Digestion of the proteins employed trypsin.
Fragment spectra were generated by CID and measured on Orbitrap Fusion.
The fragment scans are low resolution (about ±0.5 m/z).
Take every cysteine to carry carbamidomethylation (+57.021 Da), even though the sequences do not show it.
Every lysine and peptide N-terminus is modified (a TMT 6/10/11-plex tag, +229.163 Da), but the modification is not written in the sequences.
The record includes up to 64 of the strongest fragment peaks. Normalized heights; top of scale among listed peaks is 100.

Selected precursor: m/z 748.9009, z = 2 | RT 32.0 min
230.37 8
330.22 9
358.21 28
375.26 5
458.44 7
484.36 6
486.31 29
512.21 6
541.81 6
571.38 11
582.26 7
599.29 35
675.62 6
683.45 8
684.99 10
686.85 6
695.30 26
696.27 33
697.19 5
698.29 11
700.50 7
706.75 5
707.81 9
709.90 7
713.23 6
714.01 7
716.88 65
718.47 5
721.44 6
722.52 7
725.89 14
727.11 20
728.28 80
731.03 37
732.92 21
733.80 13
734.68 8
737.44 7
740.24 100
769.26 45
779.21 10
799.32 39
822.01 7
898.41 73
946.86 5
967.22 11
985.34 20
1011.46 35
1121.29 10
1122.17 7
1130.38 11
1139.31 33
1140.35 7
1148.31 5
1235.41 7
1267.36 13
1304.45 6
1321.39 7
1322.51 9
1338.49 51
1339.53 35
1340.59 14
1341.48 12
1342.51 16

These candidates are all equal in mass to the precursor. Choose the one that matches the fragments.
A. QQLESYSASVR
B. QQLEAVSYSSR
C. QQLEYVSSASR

B. b and y ions matched: 9 for A, 15 for B and 10 for C.

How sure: 0.99
Fragment ions:
y4 512.21
y6 698.29
y7 769.26
y9 1011.46
y10 1139.31
b1 358.21
b2 486.31
b4 728.28
b5 799.32
b7 985.34
b9 1235.41
b10 1322.51
b3-NH3 582.26
b8-H2O 1130.38
b10-H2O 1304.45
a1 330.22
a3 571.38
a4 700.50
y5 or b3 599.29
y8 or b6 898.41
p-H2O²⁺ 740.24
y10 iso1 1140.35